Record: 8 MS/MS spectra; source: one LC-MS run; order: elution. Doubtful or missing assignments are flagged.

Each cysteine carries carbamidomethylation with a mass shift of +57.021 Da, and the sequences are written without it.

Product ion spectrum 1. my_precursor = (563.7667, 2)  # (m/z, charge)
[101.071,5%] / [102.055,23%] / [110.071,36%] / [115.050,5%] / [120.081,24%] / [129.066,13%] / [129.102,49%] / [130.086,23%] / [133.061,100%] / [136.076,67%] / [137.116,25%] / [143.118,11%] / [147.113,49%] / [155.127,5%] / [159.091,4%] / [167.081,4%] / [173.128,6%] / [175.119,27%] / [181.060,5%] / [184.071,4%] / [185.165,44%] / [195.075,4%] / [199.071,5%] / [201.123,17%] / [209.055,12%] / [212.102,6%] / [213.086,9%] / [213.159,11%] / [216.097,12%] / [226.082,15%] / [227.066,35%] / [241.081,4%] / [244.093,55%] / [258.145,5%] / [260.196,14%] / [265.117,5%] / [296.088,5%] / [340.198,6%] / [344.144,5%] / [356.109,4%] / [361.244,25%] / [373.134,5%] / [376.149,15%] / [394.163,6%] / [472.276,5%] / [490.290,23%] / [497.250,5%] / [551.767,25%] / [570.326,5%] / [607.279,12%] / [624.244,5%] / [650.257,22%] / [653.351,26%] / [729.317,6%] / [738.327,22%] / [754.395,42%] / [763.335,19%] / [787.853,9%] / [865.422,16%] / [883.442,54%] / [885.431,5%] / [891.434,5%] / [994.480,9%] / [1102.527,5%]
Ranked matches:
#1 N(+0.98)QETYETLK (likely)
#2 NQ(+0.98)ETYETLK (long shot)
The site of the modification is ambiguous.
Peak labels, taking the likeliest candidate:
136.08 → Imm-Y
244.09 → b_2
883.44 → y_7
147.11 → y_1
129.10 → y_1-H2O
754.40 → y_6
227.07 → b_2-NH3
653.35 → y_5
361.24 → y_3
102.06 → Imm-E
490.29 → y_4
130.09 → y_1-NH3
865.42 → y_7-H2O
376.15 → internal ETY-H2O
226.08 → b_2-H2O
260.20 → y_2
216.10 → a_2
994.48 → y_8-NH3
394.16 → internal ETY
373.13 → b_3
497.25 → y_8-H2O²⁺
101.07 → Imm-Q
265.12 → internal TY
472.28 → y_4-H2O
356.11 → b_3-NH3
Apparently also in the isolation window: IVEDEPNKICEADR, charge 3, m/z 563.27; its peaks: y_1 175.12, b_2 213.16, y_5 650.26, y_6 763.34, y_7 891.43, y_9 1102.53

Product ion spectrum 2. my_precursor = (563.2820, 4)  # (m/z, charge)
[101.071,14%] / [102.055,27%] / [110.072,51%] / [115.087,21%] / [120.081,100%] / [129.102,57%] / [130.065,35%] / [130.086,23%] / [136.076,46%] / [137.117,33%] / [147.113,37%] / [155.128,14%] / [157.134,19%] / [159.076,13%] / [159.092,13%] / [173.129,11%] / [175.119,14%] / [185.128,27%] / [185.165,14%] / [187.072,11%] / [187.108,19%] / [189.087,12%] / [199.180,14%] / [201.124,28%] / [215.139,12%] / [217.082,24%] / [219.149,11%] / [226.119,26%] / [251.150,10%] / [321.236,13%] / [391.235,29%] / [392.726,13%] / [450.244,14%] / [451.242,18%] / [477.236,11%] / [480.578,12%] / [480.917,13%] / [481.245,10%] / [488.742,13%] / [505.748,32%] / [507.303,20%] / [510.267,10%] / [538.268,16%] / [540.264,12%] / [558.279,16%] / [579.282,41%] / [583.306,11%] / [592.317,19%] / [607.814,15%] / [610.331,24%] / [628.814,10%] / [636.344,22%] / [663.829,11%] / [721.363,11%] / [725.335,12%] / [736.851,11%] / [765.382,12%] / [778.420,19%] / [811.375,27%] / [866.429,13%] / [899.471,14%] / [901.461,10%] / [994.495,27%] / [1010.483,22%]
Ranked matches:
#1 GETHLWSPQVSEDGKAHPFK (very likely)
Elemental formula: C101H148N28O31 | Matched intensity: 41%
Peak labels:
120.08 → Imm-F
129.10 → y_1-H2O
110.07 → Imm-H
147.11 → y_1
391.24 → y_3
102.06 → Imm-E
811.38 → b_7
130.09 → y_1-NH3
558.28 → y_10²⁺
538.27 → b_5
607.81 → y_11²⁺
899.47 → y_8
101.07 → Imm-Q
450.24 → y_8²⁺
159.08 → a_2
392.73 → y_7²⁺
159.09 → Imm-W
480.92 → y_13³⁺+i
480.58 → y_13³⁺
187.07 → b_2
510.27 → a_5
481.25 → internal ETHL

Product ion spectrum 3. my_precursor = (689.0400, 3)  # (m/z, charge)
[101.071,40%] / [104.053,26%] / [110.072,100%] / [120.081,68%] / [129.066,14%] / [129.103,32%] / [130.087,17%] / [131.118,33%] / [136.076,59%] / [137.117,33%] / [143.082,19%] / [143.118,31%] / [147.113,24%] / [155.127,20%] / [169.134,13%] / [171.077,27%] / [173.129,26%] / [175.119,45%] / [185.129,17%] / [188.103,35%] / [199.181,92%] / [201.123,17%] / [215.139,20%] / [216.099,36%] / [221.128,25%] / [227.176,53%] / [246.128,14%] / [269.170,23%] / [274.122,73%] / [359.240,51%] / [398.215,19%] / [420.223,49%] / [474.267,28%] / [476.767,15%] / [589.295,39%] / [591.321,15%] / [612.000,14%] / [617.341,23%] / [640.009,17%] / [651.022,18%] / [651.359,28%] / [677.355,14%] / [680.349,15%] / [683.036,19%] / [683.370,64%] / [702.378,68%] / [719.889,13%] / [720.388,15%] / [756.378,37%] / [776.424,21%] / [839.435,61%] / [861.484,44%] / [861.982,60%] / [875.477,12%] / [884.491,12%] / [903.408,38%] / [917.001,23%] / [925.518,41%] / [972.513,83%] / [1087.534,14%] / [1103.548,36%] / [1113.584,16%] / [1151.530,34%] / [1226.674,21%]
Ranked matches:
#1 NTQGILKETQLHLDDALR (near certain)
Elemental formula: C88H149N27O30 | Matched intensity: 47%
Peak labels:
110.07 → Imm-H
702.38 → y_6
683.37 → precursor-NH3³⁺
839.44 → y_7
861.98 → y_15²⁺+i
359.24 → y_3
420.22 → y_7²⁺
175.12 → y_1
861.48 → y_15²⁺
925.52 → y_16²⁺
101.07 → Imm-Q
589.30 → y_5
216.10 → b_2
188.10 → a_2
651.36 → y_17³⁺+i
474.27 → y_4
917.00 → y_16-NH3²⁺
617.34 → y_16³⁺
1226.67 → b_11
776.42 → y_13²⁺
683.04 → precursor-H2O³⁺
651.02 → y_17³⁺
1113.58 → b_10
591.32 → y_10²⁺
476.77 → y_8²⁺
720.39 → y_12²⁺+i
719.89 → y_12²⁺
884.49 → b_8

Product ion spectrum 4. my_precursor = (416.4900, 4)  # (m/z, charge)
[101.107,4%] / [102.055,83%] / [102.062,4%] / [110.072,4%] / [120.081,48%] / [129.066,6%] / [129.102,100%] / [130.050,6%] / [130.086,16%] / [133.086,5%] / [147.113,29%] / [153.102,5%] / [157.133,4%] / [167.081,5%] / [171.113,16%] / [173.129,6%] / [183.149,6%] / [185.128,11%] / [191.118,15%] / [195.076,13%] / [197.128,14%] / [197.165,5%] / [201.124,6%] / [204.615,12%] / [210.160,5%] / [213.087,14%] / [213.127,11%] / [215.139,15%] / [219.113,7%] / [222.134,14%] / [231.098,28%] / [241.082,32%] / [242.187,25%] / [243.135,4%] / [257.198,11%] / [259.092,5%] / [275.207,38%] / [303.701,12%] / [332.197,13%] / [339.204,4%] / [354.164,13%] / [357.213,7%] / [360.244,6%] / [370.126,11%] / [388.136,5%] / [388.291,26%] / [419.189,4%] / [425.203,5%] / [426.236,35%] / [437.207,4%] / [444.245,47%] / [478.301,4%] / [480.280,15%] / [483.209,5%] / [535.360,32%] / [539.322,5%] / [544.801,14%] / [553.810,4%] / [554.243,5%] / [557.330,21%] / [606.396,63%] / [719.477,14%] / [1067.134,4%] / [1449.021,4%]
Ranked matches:
#1 KVESLQ(+0.98)EEIAFLKK (very likely)
#2 KVESLQEEIAFLKK picked at isotope +1 (long shot)
Either deamidation, or the instrument picked a heavier isotope.
Elemental formula: C76H127N17O24 | Matched intensity: 81%
Peak labels, taking the likeliest candidate:
129.10 → y_1-H2O
102.06 → Imm-E
606.40 → y_5
120.08 → Imm-F
444.25 → b_4
275.21 → y_2
426.24 → b_4-H2O
535.36 → y_4
241.08 → internal Q(+0.98)E-H2O
147.11 → y_1
231.10 → internal Q(+0.98)E-CO
388.29 → y_3
242.19 → internal LK
557.33 → b_5
130.09 → y_1-NH3
191.12 → internal AF-CO
215.14 → internal LQ(+0.98)-CO
480.28 → y_8-H2O²⁺
544.80 → y_9-H2O²⁺
719.48 → y_6
332.20 → internal IAF
303.70 → y_5²⁺
257.20 → y_2-H2O
370.13 → internal Q(+0.98)EE-H2O
185.13 → internal IA
357.21 → b_3
219.11 → internal AF
173.13 → internal SL-CO
201.12 → internal SL
360.24 → y_6²⁺
539.32 → b_5-H2O
210.16 → b_2-H2O
259.09 → internal Q(+0.98)E
388.14 → internal Q(+0.98)EE
157.13 → internal IA-CO
553.81 → y_9²⁺
339.20 → b_3-H2O
243.14 → internal LQ(+0.98)
101.11 → a_1

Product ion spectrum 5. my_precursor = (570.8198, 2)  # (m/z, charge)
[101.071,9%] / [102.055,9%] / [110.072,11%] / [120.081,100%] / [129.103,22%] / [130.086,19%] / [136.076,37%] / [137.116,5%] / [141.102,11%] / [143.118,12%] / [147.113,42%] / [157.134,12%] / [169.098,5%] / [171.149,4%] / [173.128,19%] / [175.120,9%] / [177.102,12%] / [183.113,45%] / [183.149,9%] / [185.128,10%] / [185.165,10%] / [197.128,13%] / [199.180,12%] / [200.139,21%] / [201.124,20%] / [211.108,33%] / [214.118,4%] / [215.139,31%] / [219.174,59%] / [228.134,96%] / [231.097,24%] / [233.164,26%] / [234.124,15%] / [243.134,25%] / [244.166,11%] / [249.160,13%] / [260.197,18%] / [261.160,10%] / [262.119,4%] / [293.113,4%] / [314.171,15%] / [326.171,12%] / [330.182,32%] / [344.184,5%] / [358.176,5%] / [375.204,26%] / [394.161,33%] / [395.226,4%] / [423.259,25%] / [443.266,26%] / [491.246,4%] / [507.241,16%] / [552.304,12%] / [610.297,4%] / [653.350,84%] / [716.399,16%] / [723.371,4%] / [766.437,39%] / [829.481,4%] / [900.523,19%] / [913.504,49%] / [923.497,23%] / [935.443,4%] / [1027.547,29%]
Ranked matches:
#1 LNFITEYIK (near certain)
Elemental formula: C55H85N11O15 | Matched intensity: 63%
Peak labels:
120.08 → Imm-F
228.13 → b_2
653.35 → y_5
913.50 → y_7
147.11 → y_1
766.44 → y_6
136.08 → Imm-Y
394.16 → internal TEY
211.11 → b_2-NH3
215.14 → internal IT
1027.55 → y_8
233.16 → internal FI-CO
375.20 → b_3
423.26 → y_3
231.10 → internal TE
129.10 → y_1-H2O
200.14 → a_2
130.09 → y_1-NH3
260.20 → y_2
234.12 → internal NF-CO
197.13 → internal IT-H2O
552.30 → y_4
326.17 → internal ITE-H2O
261.16 → internal FI
102.06 → Imm-E
344.18 → internal ITE
358.18 → b_3-NH3
293.11 → internal EY
262.12 → internal NF

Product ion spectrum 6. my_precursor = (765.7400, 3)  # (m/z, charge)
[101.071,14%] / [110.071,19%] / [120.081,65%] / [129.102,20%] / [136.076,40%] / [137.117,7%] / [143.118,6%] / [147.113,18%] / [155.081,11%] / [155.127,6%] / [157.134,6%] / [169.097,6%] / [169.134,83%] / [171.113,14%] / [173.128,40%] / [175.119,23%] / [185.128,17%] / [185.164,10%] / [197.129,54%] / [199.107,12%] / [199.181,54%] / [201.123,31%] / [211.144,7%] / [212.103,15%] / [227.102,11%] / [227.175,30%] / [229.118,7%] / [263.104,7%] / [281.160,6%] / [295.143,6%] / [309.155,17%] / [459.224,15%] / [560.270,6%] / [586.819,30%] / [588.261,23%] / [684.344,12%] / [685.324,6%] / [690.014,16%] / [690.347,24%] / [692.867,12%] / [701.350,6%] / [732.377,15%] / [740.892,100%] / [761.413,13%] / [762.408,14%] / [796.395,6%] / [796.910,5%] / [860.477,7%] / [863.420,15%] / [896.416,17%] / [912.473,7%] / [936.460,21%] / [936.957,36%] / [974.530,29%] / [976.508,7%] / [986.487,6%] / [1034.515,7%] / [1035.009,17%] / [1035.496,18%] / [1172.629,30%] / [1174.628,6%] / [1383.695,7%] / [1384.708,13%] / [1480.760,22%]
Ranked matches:
#1 ILPVFDEPPN(+0.98)PTNVEESLKR (likely)
#2 ILPVFDEPPNPTNVEESLKR picked at isotope +1 (long shot)
Either deamidation, or the instrument picked a heavier isotope.
Peak labels, taking the likeliest candidate:
120.08 → Imm-F
199.18 → a_2
936.96 → y_16²⁺
1172.63 → y_10
586.82 → y_10²⁺
227.18 → b_2
974.53 → y_8
690.35 → y_18³⁺
175.12 → y_1
1035.01 → y_18²⁺
863.42 → y_15²⁺
459.22 → internal PVFD
732.38 → y_13-H2O²⁺
761.41 → y_6
1384.71 → y_12
684.34 → y_12-NH3²⁺
860.48 → y_7
986.49 → y_17²⁺
685.32 → internal PVFDEP

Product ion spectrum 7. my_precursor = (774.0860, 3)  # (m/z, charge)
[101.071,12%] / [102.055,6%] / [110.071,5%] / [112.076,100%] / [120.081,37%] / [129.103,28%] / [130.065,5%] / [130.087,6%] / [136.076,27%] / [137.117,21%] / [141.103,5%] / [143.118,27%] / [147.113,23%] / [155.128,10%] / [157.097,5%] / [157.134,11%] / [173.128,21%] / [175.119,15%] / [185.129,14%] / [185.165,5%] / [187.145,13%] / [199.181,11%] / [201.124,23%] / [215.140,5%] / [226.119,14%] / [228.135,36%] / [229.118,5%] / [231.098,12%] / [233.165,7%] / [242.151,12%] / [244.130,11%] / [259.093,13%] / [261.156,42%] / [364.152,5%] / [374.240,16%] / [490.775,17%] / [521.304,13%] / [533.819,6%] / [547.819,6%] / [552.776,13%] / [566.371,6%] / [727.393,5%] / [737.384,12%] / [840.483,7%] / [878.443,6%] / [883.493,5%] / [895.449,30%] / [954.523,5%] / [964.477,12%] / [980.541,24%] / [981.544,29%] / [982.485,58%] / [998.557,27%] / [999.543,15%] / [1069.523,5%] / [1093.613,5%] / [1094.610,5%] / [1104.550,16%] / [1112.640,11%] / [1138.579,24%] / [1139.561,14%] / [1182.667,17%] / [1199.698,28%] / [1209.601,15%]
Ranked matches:
#1 (+42.01)-EELVKNLGTIAKSGTSEFLNK (likely)
#2 EELVKNLGTIAK(+42.01)SGTSEFLNK (long shot)
The site of the modification is ambiguous.
Peak labels, taking the likeliest candidate:
982.49 → y_9
261.16 → y_2
120.08 → Imm-F
895.45 → y_8
129.10 → y_1-H2O
147.11 → y_1
374.24 → y_3
521.30 → y_4
737.38 → y_6
964.48 → y_9-H2O
244.13 → y_2-NH3
102.06 → Imm-E
130.09 → y_1-NH3
364.15 → internal SEF

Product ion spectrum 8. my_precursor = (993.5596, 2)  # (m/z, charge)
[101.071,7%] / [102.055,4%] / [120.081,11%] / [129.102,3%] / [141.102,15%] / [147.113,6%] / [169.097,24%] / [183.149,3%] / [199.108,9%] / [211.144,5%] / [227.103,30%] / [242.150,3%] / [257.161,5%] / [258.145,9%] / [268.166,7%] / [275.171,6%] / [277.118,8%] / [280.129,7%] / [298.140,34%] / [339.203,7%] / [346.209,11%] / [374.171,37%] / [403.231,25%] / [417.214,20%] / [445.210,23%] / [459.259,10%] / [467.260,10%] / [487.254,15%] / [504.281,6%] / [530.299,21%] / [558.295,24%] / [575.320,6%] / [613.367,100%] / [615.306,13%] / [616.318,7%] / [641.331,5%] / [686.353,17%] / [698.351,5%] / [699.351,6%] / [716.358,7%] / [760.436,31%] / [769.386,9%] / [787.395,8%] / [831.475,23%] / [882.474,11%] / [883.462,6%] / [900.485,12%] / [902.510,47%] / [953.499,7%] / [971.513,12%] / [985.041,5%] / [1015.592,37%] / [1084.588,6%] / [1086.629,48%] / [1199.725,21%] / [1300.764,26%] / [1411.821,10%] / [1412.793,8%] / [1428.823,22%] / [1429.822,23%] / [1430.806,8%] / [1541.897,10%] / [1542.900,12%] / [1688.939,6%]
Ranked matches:
#1 APEFLQTLAIAAFPLGAQK (near certain)
Elemental formula: C94H148N22O25 | Matched intensity: 90%
Peak labels:
613.37 → y_6
1086.63 → y_11
902.51 → y_9
1015.59 → y_10
374.17 → internal PEF
298.14 → b_3
760.44 → y_7
227.10 → internal PE
1300.76 → y_13
403.23 → y_4
169.10 → b_2
558.30 → b_5
831.48 → y_8
1429.82 → y_14+i
445.21 → b_4
1428.82 → y_14
530.30 → a_5
1199.73 → y_12
417.21 → a_4
686.35 → b_6
487.25 → internal PEFL
141.10 → a_2
1542.90 → y_15+i
971.51 → b_9
900.49 → b_8
120.08 → Imm-F
882.47 → b_8-H2O
346.21 → y_3
467.26 → internal PLGAQ
1541.90 → y_15
769.39 → b_7-H2O
199.11 → internal PE-CO
258.15 → y_2-NH3
277.12 → internal EF
787.40 → b_7
101.07 → Imm-Q
268.17 → internal PLG
280.13 → b_3-H2O
716.36 → internal PEFLQT
953.50 → b_9-H2O
339.20 → internal PLGA
883.46 → b_8-NH3
147.11 → y_1
275.17 → y_2
985.04 → precursor-NH3²⁺
257.16 → y_2-H2O
211.14 → internal PL
102.06 → Imm-E
129.10 → y_1-H2O
242.15 → internal LQ
183.15 → internal PL-CO

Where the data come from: Organism(s): Homo sapiens. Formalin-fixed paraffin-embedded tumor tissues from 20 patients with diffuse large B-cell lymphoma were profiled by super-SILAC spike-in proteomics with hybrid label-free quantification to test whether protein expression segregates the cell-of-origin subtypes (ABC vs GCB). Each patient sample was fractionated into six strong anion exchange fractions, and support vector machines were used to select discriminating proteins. Recorded for this sample: material: formalin-fixed paraffin-embedded tumor tissue; clinical group: diffuse large B-cell lymphoma; mixed: patient tumor and super-SILAC cell line standard; extract: tryptic peptides, strong anion exchange fractionation. Peptides were generated by digestion with trypsin. The method of fragmentation was HCD.